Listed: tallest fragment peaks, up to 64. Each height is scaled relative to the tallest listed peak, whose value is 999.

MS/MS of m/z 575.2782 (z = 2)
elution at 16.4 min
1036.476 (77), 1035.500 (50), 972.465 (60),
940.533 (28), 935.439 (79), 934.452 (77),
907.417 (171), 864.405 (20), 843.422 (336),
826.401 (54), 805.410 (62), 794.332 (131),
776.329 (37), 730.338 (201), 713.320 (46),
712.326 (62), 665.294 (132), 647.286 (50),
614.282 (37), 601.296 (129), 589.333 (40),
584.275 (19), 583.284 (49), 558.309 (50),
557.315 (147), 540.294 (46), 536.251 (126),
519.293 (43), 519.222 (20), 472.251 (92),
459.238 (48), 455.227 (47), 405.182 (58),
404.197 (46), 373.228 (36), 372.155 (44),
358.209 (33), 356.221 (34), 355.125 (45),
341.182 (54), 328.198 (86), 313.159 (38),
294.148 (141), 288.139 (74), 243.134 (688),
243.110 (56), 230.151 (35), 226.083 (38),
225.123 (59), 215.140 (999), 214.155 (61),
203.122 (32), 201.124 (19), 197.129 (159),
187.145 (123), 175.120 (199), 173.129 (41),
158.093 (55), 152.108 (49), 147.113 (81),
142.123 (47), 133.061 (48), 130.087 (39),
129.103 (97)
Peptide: LELEENQM[Oxidation]K
Confidence in the match: confident, 99%
Modified residues: oxidation on M8
Error: +3.0 ppm
Cleavages seen: 7 of 8
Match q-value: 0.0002
Source protein: ATP-binding cassette sub-family F member 2 (ABCF2, Q9UG63)
Position in protein: 318-326
Observed mass: 1148.542 Da
Peak identities:
1036.476 (77) y8, 1035.500 (50) none, 972.465 (60) y8-CH4SO,
940.533 (28) none, 935.439 (79) none, 934.452 (77) none,
907.417 (171) y7, 864.405 (20) none, 843.422 (336) y7-CH4SO,
826.401 (54) none, 805.410 (62) none, 794.332 (131) y6,
776.329 (37) y6-H2O, 730.338 (201) y6-CH4SO, 713.320 (46) none,
712.326 (62) none, 665.294 (132) y5, 647.286 (50) y5-H2O,
614.282 (37) none, 601.296 (129) y5-CH4SO, 589.333 (40) none,
584.275 (19) none, 583.284 (49) none, 558.309 (50) none,
557.315 (147) none, 540.294 (46) none, 536.251 (126) y4,
519.293 (43) none, 519.222 (20) y4-NH3, 472.251 (92) y4-CH4SO,
459.238 (48) none, 455.227 (47) none, 405.182 (58) y3-NH3,
404.197 (46) y3-H2O, 373.228 (36) none, 372.155 (44) int. ENQ,
358.209 (33) y3-CH4SO, 356.221 (34) b3, 355.125 (45) none,
341.182 (54) none, 328.198 (86) none, 313.159 (38) none,
294.148 (141) y2, 288.139 (74) none, 243.134 (688) b2,
243.110 (56) int. NQ, 230.151 (35) y2-CH4SO, 226.083 (38) none,
225.123 (59) b2-H2O, 215.140 (999) a2, 214.155 (61) none,
203.122 (32) none, 201.124 (19) none, 197.129 (159) none,
187.145 (123) none, 175.120 (199) none, 173.129 (41) none,
158.093 (55) none, 152.108 (49) none, 147.113 (81) y1,
142.123 (47) none, 133.061 (48) none, 130.087 (39) y1-NH3,
129.103 (97) y1-H2O
Another precursor seems to contribute: ITESEEVVSR, 2+, precursor 574.80. Ions: y1 175.120, y5 589.333, y7 805.410, y8 934.452, y9 1035.500

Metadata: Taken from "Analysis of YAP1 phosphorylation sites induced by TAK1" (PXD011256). Biological source: Homo sapiens. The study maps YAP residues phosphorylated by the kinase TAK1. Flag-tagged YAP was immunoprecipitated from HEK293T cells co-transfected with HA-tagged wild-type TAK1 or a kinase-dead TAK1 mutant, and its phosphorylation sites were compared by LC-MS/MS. Experimental condition: strain: HEK293T; material: cells; genotype: Flag-YAP with HA-TAK1 overexpression; extract: anti-Flag immunoprecipitate (YAP). Proteins were subjected to digestion with trypsin. Tandem mass spectra were obtained on LTQ Orbitrap Elite by means of HCD fragmentation.